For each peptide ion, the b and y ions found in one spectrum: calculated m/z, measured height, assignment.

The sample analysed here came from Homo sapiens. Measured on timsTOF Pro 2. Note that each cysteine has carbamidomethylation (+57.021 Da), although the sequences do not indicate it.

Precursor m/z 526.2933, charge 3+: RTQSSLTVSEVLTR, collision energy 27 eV
x=389.251 y=451 <y3+>
x=480.759 y=419 <b9++>
x=488.319 y=999 <y4+>
x=560.279 y=677 <b5+>
x=596.333 y=790 <y11++>
x=617.362 y=161 <y5+>
x=704.394 y=435 <y6+>
x=774.410 y=161 <b7+>
x=803.462 y=660 <y7+>
x=873.479 y=177 <b8+>

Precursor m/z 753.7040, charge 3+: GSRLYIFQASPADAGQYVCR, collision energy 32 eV
x=335.150 y=137 <y2+>
x=414.246 y=403 <b4+>
x=434.218 y=431 <y3+>
x=483.264 y=467 <b8++>
x=518.782 y=504 <b9++>
x=520.235 y=669 <y9++>
x=562.298 y=532 <b10++>
x=568.761 y=999 <y10++>
x=577.309 y=293 <b5+>
x=597.281 y=467 <y4+>
x=610.825 y=211 <b11++>
x=612.277 y=843 <y11++>
x=646.343 y=385 <b12++>
x=647.796 y=394 <y12++>
x=690.393 y=358 <b6+>
x=703.857 y=348 <b13++>
x=711.825 y=302 <y13++>
x=725.340 y=110 <y5+>
x=739.375 y=733 <b14++>
x=782.361 y=806 <y6+>
x=785.359 y=92 <y14++>
x=837.462 y=532 <b7+>
x=853.398 y=422 <y7+>
x=913.447 y=440 <b17++>
x=965.520 y=101 <b8+>
x=968.425 y=550 <y8+>
x=1036.557 y=495 <b9+>
x=1039.463 y=522 <y9+>
x=1042.997 y=358 <b19++>
x=1123.589 y=522 <b10+>
x=1136.515 y=752 <y10+>
x=1223.547 y=92 <y11+>
x=1294.584 y=422 <y12+>

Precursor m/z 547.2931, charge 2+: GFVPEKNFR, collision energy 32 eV
x=304.166 y=90 <b3+>
x=322.187 y=98 <y2+>
x=436.230 y=348 <y3+>
x=530.261 y=105 <b5+>
x=564.325 y=999 <y4+>
x=693.368 y=485 <y5+>
x=790.421 y=948 <y6+>
x=889.489 y=80 <y7+>

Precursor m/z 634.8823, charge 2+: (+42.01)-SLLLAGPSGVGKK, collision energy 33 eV
x=243.134 y=119 <b2+>
x=356.218 y=104 <b3+>
x=469.302 y=223 <b4+>
x=488.319 y=208 <y5+>
x=575.351 y=178 <y6+>
x=597.361 y=143 <b6+>
x=672.404 y=999 <y7+>
x=781.445 y=119 <b8+>
x=800.462 y=193 <y9+>
x=913.547 y=114 <y10+>
x=1026.631 y=218 <y11+>

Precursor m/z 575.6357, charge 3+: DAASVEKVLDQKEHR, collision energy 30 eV
x=312.178 y=370 <y2+>
x=345.140 y=264 <b4+>
x=463.246 y=999 <y7++>
x=569.315 y=129 <y4+>
x=576.828 y=147 <y9++>
x=641.349 y=464 <y10++>
x=642.843 y=441 <b12++>
x=690.883 y=170 <y11++>
x=697.374 y=364 <y5+>
x=701.346 y=59 <b7+>
x=734.399 y=135 <y12++>
x=769.918 y=65 <y13++>
x=800.415 y=217 <b8+>
x=812.401 y=135 <y6+>
x=913.499 y=200 <b9+>
x=925.485 y=270 <y7+>
x=1024.553 y=129 <y8+>
x=1028.526 y=65 <b10+>
x=1152.648 y=282 <y9+>

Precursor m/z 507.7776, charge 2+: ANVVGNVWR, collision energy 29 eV
x=186.087 y=690 <b2+>
x=285.156 y=599 <b3+>
x=361.198 y=490 <y2+>
x=460.267 y=297 <y3+>
x=574.310 y=79 <y4+>
x=631.331 y=999 <y5+>
x=730.399 y=593 <y6+>
x=829.468 y=297 <y7+>

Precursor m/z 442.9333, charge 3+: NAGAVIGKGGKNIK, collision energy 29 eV
x=260.197 y=363 <y2+>
x=372.740 y=293 <y7++>
x=374.240 y=719 <y3+>
x=401.251 y=489 <y8++>
x=457.793 y=734 <y9++>
x=477.280 y=377 <b11++>
x=502.335 y=189 <y4+>
x=507.327 y=370 <y10++>
x=559.356 y=384 <y5+>
x=571.356 y=433 <y12++>
x=583.320 y=77 <b7+>
x=606.875 y=91 <y13++>
x=616.378 y=999 <y6+>
x=711.415 y=161 <b8+>
x=744.473 y=245 <y7+>
x=801.494 y=419 <y8+>
x=914.578 y=482 <y9+>

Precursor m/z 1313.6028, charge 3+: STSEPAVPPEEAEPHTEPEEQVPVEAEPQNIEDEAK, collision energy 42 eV
x=672.320 y=192 <b7+>
x=784.876 y=999 <y14++>
x=1043.500 y=384 <y9+>
x=1186.032 y=192 <b22++>
x=1195.548 y=557 <b12+>
x=1284.093 y=807 <b24++>
x=1324.590 y=461 <b13+>
x=1634.244 y=442 <y29++>

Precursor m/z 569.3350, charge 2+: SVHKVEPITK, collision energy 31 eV
x=248.160 y=566 <y2+>
x=324.167 y=849 <b3+>
x=361.245 y=616 <y3+>
x=452.262 y=999 <b4+>
x=458.297 y=466 <y4+>
x=551.330 y=882 <b5+>
x=587.340 y=849 <y5+>
x=680.373 y=682 <b6+>
x=686.408 y=433 <y6+>
x=814.503 y=466 <y7+>
x=890.509 y=616 <b8+>
x=951.562 y=200 <y8+>

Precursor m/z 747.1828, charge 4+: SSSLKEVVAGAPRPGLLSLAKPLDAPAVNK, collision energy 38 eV
x=526.809 y=584 <y10++>
x=528.314 y=154 <y5+>
x=599.351 y=384 <y6+>
x=632.325 y=983 <b6+>
x=775.438 y=200 <b16++>
x=827.462 y=522 <y8+>
x=830.462 y=169 <b8+>
x=924.515 y=907 <y9+>
x=967.557 y=999 <b20++>
x=1031.605 y=154 <b21++>
x=1229.705 y=400 <b25++>